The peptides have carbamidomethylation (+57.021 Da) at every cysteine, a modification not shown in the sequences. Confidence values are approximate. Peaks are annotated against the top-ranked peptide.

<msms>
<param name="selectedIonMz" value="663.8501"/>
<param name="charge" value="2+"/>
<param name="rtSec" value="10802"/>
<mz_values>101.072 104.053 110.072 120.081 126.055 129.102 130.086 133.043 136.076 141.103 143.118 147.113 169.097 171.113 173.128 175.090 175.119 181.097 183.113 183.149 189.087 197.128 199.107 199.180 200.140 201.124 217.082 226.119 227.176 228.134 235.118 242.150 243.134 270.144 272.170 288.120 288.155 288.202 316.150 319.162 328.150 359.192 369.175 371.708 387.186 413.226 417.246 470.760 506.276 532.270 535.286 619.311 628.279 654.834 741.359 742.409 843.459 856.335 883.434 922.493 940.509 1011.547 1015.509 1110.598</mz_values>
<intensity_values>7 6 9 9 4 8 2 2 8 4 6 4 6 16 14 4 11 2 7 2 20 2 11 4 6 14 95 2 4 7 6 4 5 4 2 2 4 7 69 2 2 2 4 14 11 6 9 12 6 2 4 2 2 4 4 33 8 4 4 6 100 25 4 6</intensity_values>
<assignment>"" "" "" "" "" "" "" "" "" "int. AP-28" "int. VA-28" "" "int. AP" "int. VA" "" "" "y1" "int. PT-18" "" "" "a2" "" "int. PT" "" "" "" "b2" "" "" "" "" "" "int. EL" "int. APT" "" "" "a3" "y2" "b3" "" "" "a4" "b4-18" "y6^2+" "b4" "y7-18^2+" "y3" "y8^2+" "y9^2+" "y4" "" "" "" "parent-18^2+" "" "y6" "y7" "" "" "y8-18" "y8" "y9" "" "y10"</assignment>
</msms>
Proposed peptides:
1. SEVAPTPLDELR: almost certain
PTMs: none
Chemical formula: C57H95N15O21
Calculated mass: 1325.6827 Da
Precursor mass error: +2.2 ppm
Precursor neutral mass: 1325.686 Da

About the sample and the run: The sample is from Homo sapiens. Ions fragmented via HCD.